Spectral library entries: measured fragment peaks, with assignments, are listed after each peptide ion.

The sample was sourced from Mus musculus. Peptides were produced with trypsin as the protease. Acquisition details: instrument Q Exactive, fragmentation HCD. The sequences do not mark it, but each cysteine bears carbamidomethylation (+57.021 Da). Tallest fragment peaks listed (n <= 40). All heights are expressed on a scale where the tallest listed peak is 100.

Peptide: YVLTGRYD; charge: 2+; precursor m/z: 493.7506
(136.076, 47) <Imm-Y>
(185.166, 1)
(187.145, 2) <LT-28 internal>
(190.123, 2)
(215.140, 2) <LT internal>
(235.145, 72) <a2>
(263.140, 19) <b2>
(297.110, 2) <y2>
(298.153, 3)
(315.179, 2) <TGR internal>
(353.681, 1) <y6-18^2+>
(411.235, 1)
(428.264, 7) <LTGR internal>
(436.185, 1) <y3-17>
(478.244, 1) <TGRY internal>
(510.233, 14) <y4>
(563.334, 2)
(567.256, 1)
(591.327, 4)
(593.272, 1) <y5-18>
(609.339, 3)
(611.281, 33) <y5>
(621.266, 1)
(645.304, 1)
(680.337, 1)
(706.355, 7) <y6-18>
(724.365, 100) <y6>
(810.424, 1)
(823.434, 9) <y7>
ID confidence: almost certain